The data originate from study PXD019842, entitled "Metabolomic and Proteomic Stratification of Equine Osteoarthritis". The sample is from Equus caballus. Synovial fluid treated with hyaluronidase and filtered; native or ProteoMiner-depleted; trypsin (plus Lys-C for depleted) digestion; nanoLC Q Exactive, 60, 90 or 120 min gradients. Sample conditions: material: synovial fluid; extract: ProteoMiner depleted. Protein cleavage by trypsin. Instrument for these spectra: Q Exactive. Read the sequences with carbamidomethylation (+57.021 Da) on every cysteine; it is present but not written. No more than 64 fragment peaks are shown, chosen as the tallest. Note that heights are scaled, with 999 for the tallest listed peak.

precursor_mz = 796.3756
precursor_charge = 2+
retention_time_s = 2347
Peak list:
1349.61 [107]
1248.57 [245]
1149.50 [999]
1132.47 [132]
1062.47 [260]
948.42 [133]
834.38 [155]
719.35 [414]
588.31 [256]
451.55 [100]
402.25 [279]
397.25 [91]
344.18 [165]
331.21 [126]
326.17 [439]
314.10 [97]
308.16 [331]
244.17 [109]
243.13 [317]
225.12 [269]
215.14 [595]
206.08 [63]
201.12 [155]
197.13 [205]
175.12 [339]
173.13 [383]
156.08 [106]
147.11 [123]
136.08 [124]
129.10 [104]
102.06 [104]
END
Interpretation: ELTVSNNDMGEAGVR (prob. 99%)
PTMs: none; Theoretical neutral mass: 1590.7308 Da; Intensity explained: 80%; Bond coverage: 11 of 14; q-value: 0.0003; Protein match: Ribonuclease inhibitor (RNH1, A0A3Q2GW51); Taxon: Equus caballus; Precursor neutral mass: 1590.737 Da; Order not shown by the fragments: E1-L2, G10-E11, G13-V14
Fragment matches:
mz,ion
102.06,a1
173.13,int. TV-28
175.12,y1
201.12,int. TV
215.14,a2
225.12,b2-18
243.13,b2
326.17,b3-18
331.21,y3
344.18,b3
402.25,y4
588.31,y6
719.35,y7
834.38,y8
948.42,y9
1062.47,y10
1132.47,y11-17
1149.50,y11
1248.57,y12
1349.61,y13